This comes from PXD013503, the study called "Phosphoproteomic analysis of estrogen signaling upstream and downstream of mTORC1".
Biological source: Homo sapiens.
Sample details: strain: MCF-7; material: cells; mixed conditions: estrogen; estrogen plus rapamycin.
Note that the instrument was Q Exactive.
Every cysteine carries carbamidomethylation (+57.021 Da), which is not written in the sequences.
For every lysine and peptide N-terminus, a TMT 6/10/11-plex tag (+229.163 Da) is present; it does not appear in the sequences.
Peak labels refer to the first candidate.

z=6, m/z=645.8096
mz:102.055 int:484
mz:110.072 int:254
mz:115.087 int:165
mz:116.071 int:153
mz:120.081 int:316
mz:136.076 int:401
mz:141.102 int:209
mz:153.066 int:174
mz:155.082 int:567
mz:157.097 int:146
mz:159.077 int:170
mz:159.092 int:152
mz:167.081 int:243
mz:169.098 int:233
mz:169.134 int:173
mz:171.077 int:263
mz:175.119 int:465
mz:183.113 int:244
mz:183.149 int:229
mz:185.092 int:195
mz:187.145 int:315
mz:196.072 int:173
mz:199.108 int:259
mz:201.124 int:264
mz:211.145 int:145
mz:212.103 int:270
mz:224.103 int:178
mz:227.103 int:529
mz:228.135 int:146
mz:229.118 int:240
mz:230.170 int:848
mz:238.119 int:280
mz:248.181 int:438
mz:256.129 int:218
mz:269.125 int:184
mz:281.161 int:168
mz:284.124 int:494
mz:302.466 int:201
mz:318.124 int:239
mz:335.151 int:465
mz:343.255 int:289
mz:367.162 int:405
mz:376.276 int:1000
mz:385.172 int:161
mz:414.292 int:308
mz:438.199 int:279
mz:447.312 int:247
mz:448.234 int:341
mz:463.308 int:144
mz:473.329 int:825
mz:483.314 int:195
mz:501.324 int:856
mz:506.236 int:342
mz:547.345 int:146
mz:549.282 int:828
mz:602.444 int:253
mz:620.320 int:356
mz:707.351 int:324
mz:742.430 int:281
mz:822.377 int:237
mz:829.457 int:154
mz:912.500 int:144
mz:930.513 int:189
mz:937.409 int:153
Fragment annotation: nothing assigned
Top hit: no confident match